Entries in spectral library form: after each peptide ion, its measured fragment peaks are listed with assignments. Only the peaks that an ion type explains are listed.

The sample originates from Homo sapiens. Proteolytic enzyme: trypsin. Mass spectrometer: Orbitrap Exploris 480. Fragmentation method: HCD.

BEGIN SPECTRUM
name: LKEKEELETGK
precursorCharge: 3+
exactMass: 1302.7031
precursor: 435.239
#m/z	Intensität	Zuordnung
129.101	1.00	y1-H2O
130.086	0.07	y1-NH3
147.112	0.08	y1
204.133	0.08	y2
242.185	0.02	b2
305.180	0.12	y3
416.212	0.03	y4-H2O
467.248	0.03	y8++
522.761	0.06	y9-H2O++
531.769	0.03	y9++
547.300	0.04	y5
586.812	0.02	y10-H2O++
595.812	0.09	y10++
676.349	0.04	y6
787.384	0.03	y7-H2O
805.389	0.07	y7
933.488	0.03	y8
1062.529	0.03	y9
END SPECTRUM
Reliability: confident, 99%